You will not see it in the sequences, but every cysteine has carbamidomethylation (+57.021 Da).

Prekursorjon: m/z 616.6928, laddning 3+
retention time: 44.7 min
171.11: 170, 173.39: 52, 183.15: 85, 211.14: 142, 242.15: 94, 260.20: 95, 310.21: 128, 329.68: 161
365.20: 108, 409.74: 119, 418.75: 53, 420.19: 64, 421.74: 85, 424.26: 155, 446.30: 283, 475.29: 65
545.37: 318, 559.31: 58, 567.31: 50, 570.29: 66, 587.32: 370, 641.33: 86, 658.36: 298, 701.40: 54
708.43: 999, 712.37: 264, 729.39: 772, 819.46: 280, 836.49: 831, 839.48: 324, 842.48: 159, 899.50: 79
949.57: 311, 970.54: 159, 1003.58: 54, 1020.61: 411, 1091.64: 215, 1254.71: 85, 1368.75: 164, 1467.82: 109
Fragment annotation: 260.20 y2 +LK | 446.30 y4 +SV | 545.37 y5 +V | 708.43 y6 +Y | 836.49 y7 +Q | 418.75 y7^2 | 949.57 y8 +L | 475.29 y8^2 | 1020.61 y9 +A | 1091.64 y10 +A | 1254.71 y11 +Y | 1368.75 y12 +N | 1467.82 y13 +V | 839.48 y15^2 +PL | 171.11 b2 +AV | 899.50 b9 | 819.46 y7-NH3 | 409.74 y7-H2O^2 | 1003.58 y9-NH3 | 183.15 internal PL-CO | 211.14 internal PL | 242.15 internal LQ | 310.21 internal VPL | 420.19 internal NYAA | 424.26 internal PLVN | 587.32 internal PLVNY | 658.36 internal PLVNYA
Possible identities:
1. AVPLVNYAALQYVSVLK [99%]
Modifications: none
Formula: C88H142N20O23
Calculated mass: 1847.0557 Da
Error: +0.5 ppm
Intensity explained: 75%
Backbone bonds with an ion: 12 of 16
Precursor neutral mass: 1847.057 Da
Order taken from the database: A1-V2, P3-L4, S14-V15, L16-K17

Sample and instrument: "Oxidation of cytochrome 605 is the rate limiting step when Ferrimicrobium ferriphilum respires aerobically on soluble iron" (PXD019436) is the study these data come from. The sample originates from Ferrimicrobium acidiphilum DSM 19497. Enzyme used for proteolysis: trypsin. The peptide ions were fragmented by HCD; the mass spectrometer was Orbitrap Fusion.